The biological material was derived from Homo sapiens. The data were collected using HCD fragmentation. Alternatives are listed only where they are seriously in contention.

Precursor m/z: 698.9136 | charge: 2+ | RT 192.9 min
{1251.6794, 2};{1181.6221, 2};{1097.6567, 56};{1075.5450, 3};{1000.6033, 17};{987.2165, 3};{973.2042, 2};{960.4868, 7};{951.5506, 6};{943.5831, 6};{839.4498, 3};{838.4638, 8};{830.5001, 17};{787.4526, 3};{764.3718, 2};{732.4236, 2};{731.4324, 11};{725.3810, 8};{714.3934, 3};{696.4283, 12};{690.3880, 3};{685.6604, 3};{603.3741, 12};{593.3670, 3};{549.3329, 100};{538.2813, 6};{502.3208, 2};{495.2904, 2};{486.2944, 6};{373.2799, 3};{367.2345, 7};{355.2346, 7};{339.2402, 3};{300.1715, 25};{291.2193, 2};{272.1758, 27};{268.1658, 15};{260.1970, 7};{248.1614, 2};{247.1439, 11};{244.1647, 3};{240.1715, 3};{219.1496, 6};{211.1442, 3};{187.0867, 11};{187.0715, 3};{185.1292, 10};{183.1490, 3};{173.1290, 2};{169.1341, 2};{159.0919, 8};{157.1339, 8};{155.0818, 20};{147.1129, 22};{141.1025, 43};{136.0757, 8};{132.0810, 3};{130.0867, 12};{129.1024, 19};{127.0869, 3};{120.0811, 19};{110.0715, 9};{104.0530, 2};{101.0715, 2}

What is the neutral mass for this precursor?
1395.813 Da = 2 × (m/z − 1.00728).

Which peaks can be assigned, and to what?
[(101.0715, "immonium Q"), (127.0869, "int PG-CO"), (129.1024, "y1-H2O+"), (130.0867, "y1-NH3+"), (147.1129, "y1+"), (155.0818, "int PG"), (159.0919, "immonium W"), (260.1970, "y2+"), (268.1658, "int PGI"), (272.1758, "a2+"), (300.1715, "b2+"), (367.2345, "int PGIV"), (373.2799, "y3+"), (495.2904, "int PGIVQ"), (502.3208, "y4+"), (549.3329, "y10++"), (603.3741, "y5+"), (731.4324, "y6+"), (830.5001, "y7+"), (943.5831, "y8+"), (1000.6033, "y9+"), (1097.6567, "y10+")]

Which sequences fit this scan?
- LWPGIVQTELLK	99%

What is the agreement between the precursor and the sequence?
theoretical_mz=698.9136; error=0.0 ppm.

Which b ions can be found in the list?
b2.